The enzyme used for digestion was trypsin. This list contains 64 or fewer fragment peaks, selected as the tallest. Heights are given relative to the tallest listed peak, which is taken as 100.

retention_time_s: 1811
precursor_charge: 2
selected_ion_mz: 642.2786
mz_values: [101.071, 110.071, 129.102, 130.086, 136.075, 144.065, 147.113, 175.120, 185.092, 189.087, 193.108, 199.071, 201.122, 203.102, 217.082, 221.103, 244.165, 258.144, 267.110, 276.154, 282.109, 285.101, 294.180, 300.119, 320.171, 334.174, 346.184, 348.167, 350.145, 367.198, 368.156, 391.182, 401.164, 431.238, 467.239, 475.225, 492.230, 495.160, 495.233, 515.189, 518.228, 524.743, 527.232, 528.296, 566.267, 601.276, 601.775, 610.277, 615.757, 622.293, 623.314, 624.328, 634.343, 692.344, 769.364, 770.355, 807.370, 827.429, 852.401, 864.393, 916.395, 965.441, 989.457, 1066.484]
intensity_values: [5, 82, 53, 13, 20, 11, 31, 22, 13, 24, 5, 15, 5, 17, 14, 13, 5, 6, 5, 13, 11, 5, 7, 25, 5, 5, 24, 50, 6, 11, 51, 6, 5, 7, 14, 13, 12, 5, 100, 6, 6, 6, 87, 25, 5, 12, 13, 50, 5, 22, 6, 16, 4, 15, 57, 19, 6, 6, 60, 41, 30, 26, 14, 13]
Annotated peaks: H immonium at 110.071 | y1 at 175.120 | a2 at 203.102 | y3 at 346.184 | b3-H2O at 350.145 | b3 at 368.156 | y4 at 475.225 | y8-CH4SO^2 at 495.233 | b4 at 515.189 | y8-H2O^2 at 518.228 | y8^2 at 527.232 | parent-CH4SO^2 at 610.277 | y5 at 622.293 | y6 at 769.364 | y7-CH4SO at 852.401 | y7 at 916.395 | y8-CH4SO at 989.457
First choice: TEHM[Oxidation]FFEGNR
Confidence: near certain
Other possibilities: none in contention
Mods: oxidation on M4 | Molecular formula: C55H78N16O18S | Cleavages seen: 7 of 9 | Neutral mass: 1282.543 Da | Residues whose order the peaks leave open: T1-E2, G8-N9